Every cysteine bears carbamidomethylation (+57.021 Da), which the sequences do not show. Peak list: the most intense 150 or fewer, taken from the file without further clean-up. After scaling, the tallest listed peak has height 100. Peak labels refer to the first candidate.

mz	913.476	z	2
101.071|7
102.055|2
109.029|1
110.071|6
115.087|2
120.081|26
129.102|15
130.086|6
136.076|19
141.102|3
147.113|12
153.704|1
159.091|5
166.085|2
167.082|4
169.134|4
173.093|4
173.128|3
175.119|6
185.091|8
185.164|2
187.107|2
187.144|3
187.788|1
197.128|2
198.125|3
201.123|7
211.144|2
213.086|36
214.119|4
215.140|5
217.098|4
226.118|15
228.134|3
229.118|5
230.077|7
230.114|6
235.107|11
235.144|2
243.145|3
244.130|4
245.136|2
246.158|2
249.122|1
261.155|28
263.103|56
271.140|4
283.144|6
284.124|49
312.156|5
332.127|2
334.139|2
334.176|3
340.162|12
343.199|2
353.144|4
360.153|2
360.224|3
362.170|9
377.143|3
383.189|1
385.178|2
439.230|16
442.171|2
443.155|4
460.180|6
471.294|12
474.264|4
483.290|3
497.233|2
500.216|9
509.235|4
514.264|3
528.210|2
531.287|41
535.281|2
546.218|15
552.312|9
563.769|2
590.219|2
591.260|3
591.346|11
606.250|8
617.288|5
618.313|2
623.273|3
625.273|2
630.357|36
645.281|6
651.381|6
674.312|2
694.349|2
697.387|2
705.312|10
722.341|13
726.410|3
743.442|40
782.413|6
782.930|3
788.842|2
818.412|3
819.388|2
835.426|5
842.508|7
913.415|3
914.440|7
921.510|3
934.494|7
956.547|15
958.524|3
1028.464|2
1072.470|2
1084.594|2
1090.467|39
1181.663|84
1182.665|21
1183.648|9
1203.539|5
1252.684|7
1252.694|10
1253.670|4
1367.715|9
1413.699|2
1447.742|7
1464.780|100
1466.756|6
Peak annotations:
101.071  Q immonium
120.081  F immonium
129.102  y1-H2O
130.086  y1-NH3
147.113  y1
169.134  VP-CO internal
185.091  PD-CO internal
197.128  VP internal
198.125  PQ-CO internal
213.086  PD internal
214.119  NV internal
226.118  PQ internal
235.107  a2
243.145  y2-H2O
244.130  y2-NH3
261.155  y2
263.103  b2
271.140  VGN internal
284.124  PDA internal
312.156  DVP internal
334.176  a3
340.162  PQN internal
343.199  y3-NH3
360.224  y3
362.170  b3
383.189  VPDA internal
439.230  PQNV internal
474.264  y4
509.235  PDAPQ internal
514.264  y5-NH3
531.287  y5
552.312  PQNVI internal
617.288  a6
623.273  PDAPQN internal
630.357  y6
645.281  b6
651.381  PQNVIV internal
726.410  y7-NH3
743.442  y7
842.508  y8
956.547  y9
1084.594  y10
1181.663  y11
1182.665  y11 iso1
1252.694  y12
1367.715  y13
1447.742  y14-NH3
1464.780  y14
Call: FDVPDAPQNVIVGNVNK
Est. probability: 0.99
Runners-up: nothing close
Calculated monoisotopic mass: 1824.9370 Da
Share of listed intensity explained: 67%
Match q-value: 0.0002
Protein match: Titin isoform X1 (ttn.2, A0AC58GHF7)
Protein positions: 11826-11842
Species: Danio rerio
Order not fixed by the main ion series: F1-D2

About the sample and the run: Sampled organism(s): Danio rerio. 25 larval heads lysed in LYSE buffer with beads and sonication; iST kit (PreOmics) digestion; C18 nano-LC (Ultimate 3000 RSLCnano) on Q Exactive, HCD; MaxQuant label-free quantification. Sample conditions: material: larval heads. The peptides come from proteins digested with trypsin. The measurements were made on Q Exactive. Fragment peaks have been charge-reduced to 1+ wherever their charge could be determined.